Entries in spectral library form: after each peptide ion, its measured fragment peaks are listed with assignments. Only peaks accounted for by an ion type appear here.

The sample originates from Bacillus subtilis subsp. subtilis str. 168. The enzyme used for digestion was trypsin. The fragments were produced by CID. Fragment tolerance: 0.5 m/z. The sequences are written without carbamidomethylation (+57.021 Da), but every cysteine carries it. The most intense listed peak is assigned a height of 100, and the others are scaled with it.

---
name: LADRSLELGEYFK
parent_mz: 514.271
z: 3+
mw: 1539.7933
mz: [185.1, 328.9, 379.0, 393.3, 449.8, 457.4, 458.3, 478.4, 500.1, 586.3, 587.3, 643.4, 644.3, 656.5, 657.5, 670.1, 679.1, 714.6, 756.5, 757.6, 785.5, 786.5, 885.6, 886.4, 898.6]
rel_int: [5, 4, 28, 23, 24, 7, 2, 5, 16, 10, 2, 77, 14, 10, 3, 11, 100, 54, 30, 7, 35, 9, 10, 2, 2]
annotation: ["b2", "b6^2", "y6^2", "b7^2", "b8^2", "y3", "y3 iso1", "b9^2", "y8^2", "y4", "y4 iso1", "y5", "y5 iso1", "b6", "b6 iso1", "y11-H2O^2", "y11^2", "y12^2", "y6", "y6 iso1", "b7", "b7 iso1", "y7", "y7 iso1", "b8"]
How sure: 0.99

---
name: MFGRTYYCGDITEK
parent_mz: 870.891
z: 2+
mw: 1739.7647
mz: [377.3, 490.4, 576.3, 626.5, 756.4, 822.3, 862.3, 919.6, 920.5, 1251.6, 1252.5, 1465.7, 1466.8, 1594.8]
rel_int: [20, 19, 22, 31, 19, 27, 74, 30, 19, 100, 49, 28, 21, 21]
annotation: ["y3", "y4", "b5-NH3", "b10^2", "b6", "y7", "parent-H2O^2", "b7", "b7 iso1", "b10", "b10 iso1", "b12", "b12 iso1", "b13"]
How sure: 0.95

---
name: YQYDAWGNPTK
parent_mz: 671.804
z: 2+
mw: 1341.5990
mz: [275.1, 292.1, 345.3, 455.2, 498.3, 516.4, 526.4, 662.7, 702.4, 773.5, 827.5, 884.5, 888.6, 889.7, 981.5, 998.5, 1051.6, 1052.6]
rel_int: [7, 28, 9, 8, 4, 21, 4, 64, 21, 10, 7, 5, 30, 4, 4, 6, 100, 21]
annotation: ["b2-NH3", "b2", "y3", "b3", "y5-H2O", "y5", "y9^2", "parent-H2O^2", "y6", "y7", "b6", "b7", "y8", "y8 iso1", "b8-NH3", "b8", "y9", "y9 iso1"]
How sure: 0.99

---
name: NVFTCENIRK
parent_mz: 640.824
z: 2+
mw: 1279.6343
mz: [214.1, 303.1, 361.2, 410.4, 416.2, 460.9, 462.3, 513.4, 525.2, 530.4, 531.4, 534.4, 584.0, 622.5, 631.6, 659.4, 660.4, 751.4, 819.4, 820.5, 920.5, 921.5, 978.6, 1049.5, 1067.6, 1068.6, 1134.5]
rel_int: [5, 6, 13, 7, 3, 9, 5, 3, 8, 14, 4, 100, 20, 25, 51, 7, 3, 3, 23, 10, 45, 20, 3, 5, 48, 26, 7]
annotation: ["b2", "y2", "b3", "y6^2", "y3", "y7^2", "b4", "y4-NH3", "y8-H2O^2", "y4", "y4 iso1", "y8^2", "y9^2", "b5", "parent-H2O^2", "y5", "y5 iso1", "b6", "y6", "y6 iso1", "y7", "y7 iso1", "b8", "y8-H2O", "y8", "y8 iso1", "b9"]
How sure: 0.99

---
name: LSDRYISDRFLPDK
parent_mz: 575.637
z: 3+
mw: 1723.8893
mz: [359.2, 545.0, 553.6, 635.3, 684.1, 775.3, 790.1, 950.5]
rel_int: [5, 9, 23, 5, 39, 3, 100, 7]
annotation: ["y3", "b9-H2O^2", "b9^2", "b5", "b11^2", "y6", "b13^2", "b8"]
How sure: 0.99